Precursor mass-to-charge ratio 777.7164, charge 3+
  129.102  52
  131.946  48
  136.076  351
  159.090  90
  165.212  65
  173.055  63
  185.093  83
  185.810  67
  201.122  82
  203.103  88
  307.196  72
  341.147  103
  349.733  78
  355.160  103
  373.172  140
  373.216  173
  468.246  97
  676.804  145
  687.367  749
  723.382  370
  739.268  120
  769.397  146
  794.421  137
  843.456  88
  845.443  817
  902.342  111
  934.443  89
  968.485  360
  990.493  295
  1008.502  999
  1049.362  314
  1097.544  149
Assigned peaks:
| m/z | ion |
|---|---|
| 129.102 | y1-H2O |
| 136.076 | imm. Y |
| 185.093 | b2-H2O |
| 201.122 | int. SI |
| 203.103 | b2 |
| 373.172 | b4-H2O |
| 687.367 | y6 |
| 845.443 | y8 |
| 990.493 | y9-H2O |
| 1008.502 | y9 |
Peptide matches: {"TTTSIFSSPTNSVYGTPSNLEK": "60%"}

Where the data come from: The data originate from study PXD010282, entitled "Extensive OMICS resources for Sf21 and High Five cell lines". Species in the dataset: Spodoptera frugiperda and Trichoplusia ni. Experimental condition: strain: High Five; material: cells; extract: tryptic peptides, high pH reversed-phase prefractionated; method: MaxQuant Andromeda peak list, HCD FTMS. Protease: trypsin. Fragment m/z values are singly charged equivalents where a charge could be assigned, and as recorded otherwise.